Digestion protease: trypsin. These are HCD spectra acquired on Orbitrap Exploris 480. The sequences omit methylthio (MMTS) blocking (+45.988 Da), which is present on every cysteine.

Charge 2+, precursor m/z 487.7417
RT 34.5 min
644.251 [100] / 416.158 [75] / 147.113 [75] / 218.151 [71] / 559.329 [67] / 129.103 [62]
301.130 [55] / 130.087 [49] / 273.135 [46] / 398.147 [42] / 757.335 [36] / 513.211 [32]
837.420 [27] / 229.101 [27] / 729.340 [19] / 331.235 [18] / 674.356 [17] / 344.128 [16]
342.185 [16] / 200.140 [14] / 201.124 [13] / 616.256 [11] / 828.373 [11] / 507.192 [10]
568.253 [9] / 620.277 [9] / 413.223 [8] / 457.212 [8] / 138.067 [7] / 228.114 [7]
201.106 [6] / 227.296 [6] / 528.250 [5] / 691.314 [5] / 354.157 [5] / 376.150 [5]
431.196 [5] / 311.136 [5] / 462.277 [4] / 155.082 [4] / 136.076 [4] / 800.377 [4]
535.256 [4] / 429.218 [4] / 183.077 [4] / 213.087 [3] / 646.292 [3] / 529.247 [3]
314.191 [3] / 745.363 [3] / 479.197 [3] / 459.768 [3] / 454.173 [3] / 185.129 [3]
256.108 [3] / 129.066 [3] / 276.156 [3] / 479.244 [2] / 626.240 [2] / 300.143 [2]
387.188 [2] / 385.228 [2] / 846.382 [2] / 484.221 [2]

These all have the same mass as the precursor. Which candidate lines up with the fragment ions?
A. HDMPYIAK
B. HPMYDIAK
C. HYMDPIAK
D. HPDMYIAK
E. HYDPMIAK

Chosen: E (HYDPMIAK). The number of matched b and y ions is 7 for A, 7 for B, 9 for C, 7 for D and 13 for E.

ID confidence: 99%
Assigned peaks: y_1-H2O at 129.10 | y_1-NH3 at 130.09 | immonium Y at 136.08 | y_1 at 147.11 | internal IA at 185.13 | y_2-H2O at 200.14 | internal PM-CO at 201.11 | y_2-NH3 at 201.12 | internal DP at 213.09 | y_2 at 218.15 | internal PM at 229.10 | a_2 at 273.14 | b_2 at 301.13 | y_3 at 331.24 | internal PMI at 342.19 | internal DPM at 344.13 | internal YDP at 376.15 | b_3-H2O at 398.15 | internal PMIA at 413.22 | b_3 at 416.16 | internal DPMI at 457.21 | y_4 at 462.28 | internal YDPM at 507.19 | b_4 at 513.21 | y_5 at 559.33 | a_5 at 616.26 | b_5-H2O at 626.24 | b_5 at 644.25 | y_6 at 674.36 | a_6 at 729.34 | b_6 at 757.34 | a_7 at 800.38 | b_7 at 828.37 | y_7 at 837.42